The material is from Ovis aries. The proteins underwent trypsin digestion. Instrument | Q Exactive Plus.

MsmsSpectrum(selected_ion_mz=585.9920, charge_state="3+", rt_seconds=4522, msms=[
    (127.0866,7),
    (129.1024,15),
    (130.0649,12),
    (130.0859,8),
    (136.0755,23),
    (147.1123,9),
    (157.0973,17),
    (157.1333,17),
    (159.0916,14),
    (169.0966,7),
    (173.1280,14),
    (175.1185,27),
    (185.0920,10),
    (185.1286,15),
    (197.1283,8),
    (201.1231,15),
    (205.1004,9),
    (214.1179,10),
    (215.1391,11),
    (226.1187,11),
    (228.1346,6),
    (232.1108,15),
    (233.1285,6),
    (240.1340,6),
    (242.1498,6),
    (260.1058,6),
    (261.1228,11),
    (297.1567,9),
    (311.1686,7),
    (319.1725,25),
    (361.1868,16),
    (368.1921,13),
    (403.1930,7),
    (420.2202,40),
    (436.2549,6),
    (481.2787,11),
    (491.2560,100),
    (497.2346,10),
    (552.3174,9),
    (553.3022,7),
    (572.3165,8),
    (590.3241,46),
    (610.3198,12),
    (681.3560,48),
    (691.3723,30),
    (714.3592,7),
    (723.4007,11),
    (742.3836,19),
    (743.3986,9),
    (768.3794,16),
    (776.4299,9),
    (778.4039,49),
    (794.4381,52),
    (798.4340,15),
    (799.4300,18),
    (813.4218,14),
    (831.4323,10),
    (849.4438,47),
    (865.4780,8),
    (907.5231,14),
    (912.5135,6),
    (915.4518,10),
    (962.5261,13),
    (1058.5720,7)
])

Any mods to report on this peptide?
No modifications to list.

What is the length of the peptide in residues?
The peptide is 19 residues long.

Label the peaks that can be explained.
y1+ +R 175.12, y3+ +GS 319.17, y4+ +T 420.22, y5+ +A 491.26, y6+ +V 590.32, y7+ +T 691.37, y8+ +S 778.40, y9+ +A 849.44, y10+ +L 962.53, b2+ +LA 185.13, b3+ +G 242.15, b6+ +PAA 481.28, b7+ +A 552.32, b8+ +E 681.36, b9+ +L 794.44, b10+ +L 907.52, y4-NH3+ 403.19, y6-H2O+ 572.32, y9-H2O+ 831.43, y18-NH3++ 813.42, b9-H2O+ 776.43, a2+ 157.13, PA internal 169.10, TV-CO internal 173.13, TV internal 201.12, AAA internal 214.12, AGP internal 226.12, PAA internal 240.13, AGPA internal 297.16, PAAA internal 311.17

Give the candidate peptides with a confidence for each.
LAGPAAAELLASTVATGSR (firm, 99%)

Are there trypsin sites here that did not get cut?
Missed sites: 0.

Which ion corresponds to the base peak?
m/z 491.2560 is labelled y5+, which refers to the last 5 residues (ATGSR), charge 1+.